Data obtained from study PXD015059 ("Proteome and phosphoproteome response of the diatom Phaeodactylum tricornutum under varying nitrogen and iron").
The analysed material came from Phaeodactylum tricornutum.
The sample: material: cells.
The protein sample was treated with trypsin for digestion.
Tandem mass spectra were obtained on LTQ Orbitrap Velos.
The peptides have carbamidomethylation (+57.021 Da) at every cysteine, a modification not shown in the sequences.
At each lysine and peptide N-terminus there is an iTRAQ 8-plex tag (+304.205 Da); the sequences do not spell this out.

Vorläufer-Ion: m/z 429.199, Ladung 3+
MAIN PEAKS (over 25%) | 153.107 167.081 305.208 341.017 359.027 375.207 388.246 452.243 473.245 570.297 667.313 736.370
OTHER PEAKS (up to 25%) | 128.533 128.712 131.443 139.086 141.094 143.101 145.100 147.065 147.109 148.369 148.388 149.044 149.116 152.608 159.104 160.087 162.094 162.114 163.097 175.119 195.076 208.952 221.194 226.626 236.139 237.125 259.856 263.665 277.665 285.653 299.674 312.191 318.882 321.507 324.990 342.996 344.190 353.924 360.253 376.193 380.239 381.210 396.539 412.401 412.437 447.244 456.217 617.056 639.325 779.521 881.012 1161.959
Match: M(+15.99)PS(+79.97)PPNSR, probability 0.99
Modifications: oxidation on M1 and phosphorylation on S3
Elemental formula: C43[13C]7H85N15[15N]O19PS
Theoretical neutral mass: 1284.5840 Da
Intensity explained: 29%
Backbone bonds with an ion: 5 of 7
Precursor neutral mass: 1284.575 Da
Peak assignments:
m/z 175.12: y1
m/z 237.13: y4^2
m/z 285.65: y5^2
m/z 376.19: y3
m/z 396.54: parent-H3PO4^3
m/z 452.24: b1
m/z 456.22: y4-NH3
m/z 473.25: y4
m/z 570.30: y5
m/z 639.33: y6-H3PO4
m/z 736.37: y7-H3PO4